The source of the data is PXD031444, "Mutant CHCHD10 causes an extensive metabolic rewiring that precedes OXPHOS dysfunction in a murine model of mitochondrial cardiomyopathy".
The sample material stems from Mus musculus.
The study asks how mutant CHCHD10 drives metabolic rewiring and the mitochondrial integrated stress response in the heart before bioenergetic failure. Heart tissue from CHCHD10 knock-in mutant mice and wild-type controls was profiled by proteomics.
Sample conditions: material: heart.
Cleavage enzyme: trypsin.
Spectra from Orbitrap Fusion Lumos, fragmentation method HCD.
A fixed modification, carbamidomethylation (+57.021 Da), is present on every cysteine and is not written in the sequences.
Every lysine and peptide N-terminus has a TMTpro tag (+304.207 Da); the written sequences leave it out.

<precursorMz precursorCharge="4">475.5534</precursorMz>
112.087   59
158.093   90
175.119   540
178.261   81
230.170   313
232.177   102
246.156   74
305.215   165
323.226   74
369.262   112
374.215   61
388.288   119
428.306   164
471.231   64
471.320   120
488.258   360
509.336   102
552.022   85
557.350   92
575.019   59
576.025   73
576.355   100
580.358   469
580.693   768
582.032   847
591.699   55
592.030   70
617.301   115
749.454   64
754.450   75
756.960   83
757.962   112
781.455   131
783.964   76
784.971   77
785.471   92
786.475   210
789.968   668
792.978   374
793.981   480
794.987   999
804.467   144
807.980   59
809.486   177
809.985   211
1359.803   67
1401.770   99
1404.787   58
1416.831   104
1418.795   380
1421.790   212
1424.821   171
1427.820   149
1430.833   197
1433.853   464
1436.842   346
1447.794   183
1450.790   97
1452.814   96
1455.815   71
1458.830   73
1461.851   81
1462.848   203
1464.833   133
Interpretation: KLKENQAR (confidence 0.99)
Modifications: only the fixed ones; Monoisotopic mass: 1898.1883 Da; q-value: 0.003; Source protein: Myosin-6 (Myh6, Q02566); Location: 1109-1116; Protein's organism: Mus musculus; Neutral mass: 1898.184 Da; Stretches of unproven order: L2-K3
Assignments: imm(R-17) at 112.087, y1-17 at 158.093, y1 at 175.119, y2 at 246.156, tag ion at 305.215, b1^2+ at 369.262, y3 at 374.215, b3^3+ at 428.306, y4-17 at 471.231, b4^3+ at 471.320, y4 at 488.258, b5^3+ at 509.336, b6^3+ at 552.022, y5 at 617.301